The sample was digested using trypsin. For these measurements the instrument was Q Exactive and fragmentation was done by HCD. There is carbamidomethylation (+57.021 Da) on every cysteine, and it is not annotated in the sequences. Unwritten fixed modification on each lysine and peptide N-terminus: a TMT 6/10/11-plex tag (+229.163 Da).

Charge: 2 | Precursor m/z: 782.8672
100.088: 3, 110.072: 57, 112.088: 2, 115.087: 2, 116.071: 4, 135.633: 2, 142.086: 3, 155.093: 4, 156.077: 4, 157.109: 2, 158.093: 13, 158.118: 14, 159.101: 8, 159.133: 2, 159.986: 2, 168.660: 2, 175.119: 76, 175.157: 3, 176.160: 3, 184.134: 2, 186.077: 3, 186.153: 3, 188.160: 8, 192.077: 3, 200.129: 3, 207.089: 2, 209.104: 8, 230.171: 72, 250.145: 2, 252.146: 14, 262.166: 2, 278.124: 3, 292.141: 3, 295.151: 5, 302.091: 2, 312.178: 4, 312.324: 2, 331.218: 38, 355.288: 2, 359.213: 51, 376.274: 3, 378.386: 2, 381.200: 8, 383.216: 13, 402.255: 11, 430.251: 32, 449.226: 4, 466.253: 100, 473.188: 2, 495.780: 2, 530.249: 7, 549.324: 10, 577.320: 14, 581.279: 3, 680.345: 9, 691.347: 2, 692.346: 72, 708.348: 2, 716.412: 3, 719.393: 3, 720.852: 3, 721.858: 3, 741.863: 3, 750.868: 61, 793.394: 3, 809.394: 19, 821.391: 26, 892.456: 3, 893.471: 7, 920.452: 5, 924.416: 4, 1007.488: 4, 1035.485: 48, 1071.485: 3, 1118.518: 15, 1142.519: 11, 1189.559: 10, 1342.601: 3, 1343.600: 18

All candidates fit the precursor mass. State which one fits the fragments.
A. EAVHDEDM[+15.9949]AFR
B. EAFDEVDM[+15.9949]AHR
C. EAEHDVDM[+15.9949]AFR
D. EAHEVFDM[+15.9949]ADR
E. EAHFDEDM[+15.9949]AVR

Candidate B. The b and y ions that match come to 3 for A, 11 for B, 3 for C, 3 for D and 3 for E.

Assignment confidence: 0.99
Labelled peaks: [(110.072, "imm(H)"), (112.088, "imm(R-NH3)"), (157.109, "y1-H2O"), (158.093, "y1-NH3"), (175.119, "y1"), (209.104, "int(AH)"), (230.171, "whole tag"), (295.151, "y2-NH3"), (312.178, "y2"), (331.218, "a1"), (359.213, "b1"), (383.216, "y3"), (402.255, "a2"), (430.251, "b2"), (466.253, "y4-CH4SO"), (530.249, "y4"), (549.324, "a3"), (577.320, "b3"), (581.279, "y5-CH4SO"), (680.345, "y6-CH4SO"), (692.346, "b4"), (750.868, "precursor-CH4SO(2+)"), (793.394, "a5"), (809.394, "y7-CH4SO"), (821.391, "b5"), (920.452, "b6"), (924.416, "y8-CH4SO"), (1007.488, "a7"), (1035.485, "b7"), (1071.485, "y9-CH4SO"), (1118.518, "b8-CH4SO"), (1142.519, "y10-CH4SO"), (1189.559, "b9-CH4SO")]